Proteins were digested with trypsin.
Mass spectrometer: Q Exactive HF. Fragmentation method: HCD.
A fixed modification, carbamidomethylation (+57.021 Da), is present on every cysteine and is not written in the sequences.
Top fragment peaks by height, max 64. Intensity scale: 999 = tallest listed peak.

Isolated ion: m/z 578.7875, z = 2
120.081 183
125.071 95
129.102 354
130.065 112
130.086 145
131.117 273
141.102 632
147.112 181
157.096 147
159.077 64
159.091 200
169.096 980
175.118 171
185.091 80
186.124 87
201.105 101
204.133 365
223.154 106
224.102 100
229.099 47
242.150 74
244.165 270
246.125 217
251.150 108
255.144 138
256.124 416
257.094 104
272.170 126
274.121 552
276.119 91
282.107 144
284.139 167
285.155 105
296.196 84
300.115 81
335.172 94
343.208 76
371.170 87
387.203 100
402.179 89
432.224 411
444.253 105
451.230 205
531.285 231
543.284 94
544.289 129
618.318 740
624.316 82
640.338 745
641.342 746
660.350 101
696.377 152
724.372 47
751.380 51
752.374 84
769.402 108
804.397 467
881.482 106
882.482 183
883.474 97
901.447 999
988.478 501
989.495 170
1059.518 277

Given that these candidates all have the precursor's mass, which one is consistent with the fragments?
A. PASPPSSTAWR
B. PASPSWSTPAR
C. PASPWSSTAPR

C, which is PASPWSSTAPR. b and y ions matched: 8 for A, 11 for B and 13 for C.

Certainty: near certain
Fragment ions: 175.118 y(1); 272.170 y(2); 343.208 y(3); 444.253 y(4); 531.285 y(5); 618.318 y(6); 804.397 y(7); 901.447 y(8); 451.230 y(8)++; 988.478 y(9); 1059.518 y(10); 169.096 b(2); 256.124 b(3); 255.144 y(2)-NH3; 335.172 b(4)-H2O; 141.102 a(2); 157.096 int(SP-CO); 159.077 int(AS); 185.091 int(SP); 276.119 int(SST); 284.139 int(PW); 371.170 int(SPW); 159.091 Imm-W